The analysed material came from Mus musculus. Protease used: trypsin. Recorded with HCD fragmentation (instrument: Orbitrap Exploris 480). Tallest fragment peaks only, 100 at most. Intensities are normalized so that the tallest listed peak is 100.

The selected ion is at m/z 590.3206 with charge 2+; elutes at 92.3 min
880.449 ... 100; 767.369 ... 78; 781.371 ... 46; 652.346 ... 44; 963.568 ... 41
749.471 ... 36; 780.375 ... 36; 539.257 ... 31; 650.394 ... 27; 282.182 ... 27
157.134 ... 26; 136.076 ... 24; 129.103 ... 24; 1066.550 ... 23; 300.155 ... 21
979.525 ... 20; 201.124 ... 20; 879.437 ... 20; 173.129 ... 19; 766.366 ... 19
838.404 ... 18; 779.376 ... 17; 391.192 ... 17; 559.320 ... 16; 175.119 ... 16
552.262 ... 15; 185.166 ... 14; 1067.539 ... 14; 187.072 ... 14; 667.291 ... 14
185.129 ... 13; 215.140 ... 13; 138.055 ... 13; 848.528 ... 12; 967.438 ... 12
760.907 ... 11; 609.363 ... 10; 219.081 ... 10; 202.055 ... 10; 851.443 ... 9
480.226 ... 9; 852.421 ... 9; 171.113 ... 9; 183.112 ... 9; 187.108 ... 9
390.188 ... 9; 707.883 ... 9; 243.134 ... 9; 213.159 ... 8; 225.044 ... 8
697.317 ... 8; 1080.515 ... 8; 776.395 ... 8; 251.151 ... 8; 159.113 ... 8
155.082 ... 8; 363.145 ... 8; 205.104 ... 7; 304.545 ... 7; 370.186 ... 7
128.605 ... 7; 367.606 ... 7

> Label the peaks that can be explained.
175.119 y1+ +R, 539.257 y4+ +SYN, 652.346 y5+ +L, 767.369 y6+ +D, 880.449 y7+ +L, 979.525 y8+ +V, 1066.550 y9+ +S, 201.124 b2+ +LS, 183.112 b2-H2O+, 282.182 b3-H2O+, 173.129 a2+, 136.076 Y immonium

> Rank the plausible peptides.
LSVLDLSYNR - 99%

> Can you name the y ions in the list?
y1, y4, y5, y6, y7, y8 and y9.

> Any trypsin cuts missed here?
No, none.

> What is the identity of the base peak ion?
The peak at m/z 880.449 is y7+: the last 7 residues (LDLSYNR), charge 1+.